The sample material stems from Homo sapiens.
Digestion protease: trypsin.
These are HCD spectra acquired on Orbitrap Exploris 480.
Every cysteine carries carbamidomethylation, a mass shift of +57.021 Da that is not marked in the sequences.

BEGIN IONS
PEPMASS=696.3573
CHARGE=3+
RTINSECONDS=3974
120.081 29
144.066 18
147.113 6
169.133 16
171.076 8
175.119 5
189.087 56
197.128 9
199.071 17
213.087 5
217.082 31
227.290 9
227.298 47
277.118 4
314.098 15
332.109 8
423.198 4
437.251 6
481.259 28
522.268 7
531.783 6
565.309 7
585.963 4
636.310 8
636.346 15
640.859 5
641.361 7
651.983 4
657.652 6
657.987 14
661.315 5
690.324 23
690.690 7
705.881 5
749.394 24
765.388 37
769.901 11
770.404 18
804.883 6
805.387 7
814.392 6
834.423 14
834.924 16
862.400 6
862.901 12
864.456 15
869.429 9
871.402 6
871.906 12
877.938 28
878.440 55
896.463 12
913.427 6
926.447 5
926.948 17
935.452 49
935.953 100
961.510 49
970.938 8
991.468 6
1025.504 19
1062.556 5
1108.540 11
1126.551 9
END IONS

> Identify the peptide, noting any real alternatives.
N[Deamidated]AVHVNLFETPVEAQYVR, 95%

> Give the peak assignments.
m/z 120.081: imm F
m/z 175.119: y1+
m/z 423.198: b4+
m/z 437.251: y3+
m/z 481.259: y8++
m/z 522.268: b5+
m/z 531.783: y9++
m/z 565.309: y4+
m/z 636.310: b6+
m/z 636.346: y5+
m/z 749.394: b7+
m/z 765.388: y6+
m/z 864.456: y7+
m/z 896.463: b8+
m/z 961.510: y8+
m/z 1025.504: b9+
m/z 1062.556: y9+
m/z 1108.540: b10-H2O+
m/z 1126.551: b10+

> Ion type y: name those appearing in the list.
y1, y3, y4, y5, y6, y7, y8 and y9.

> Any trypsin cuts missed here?
No, none.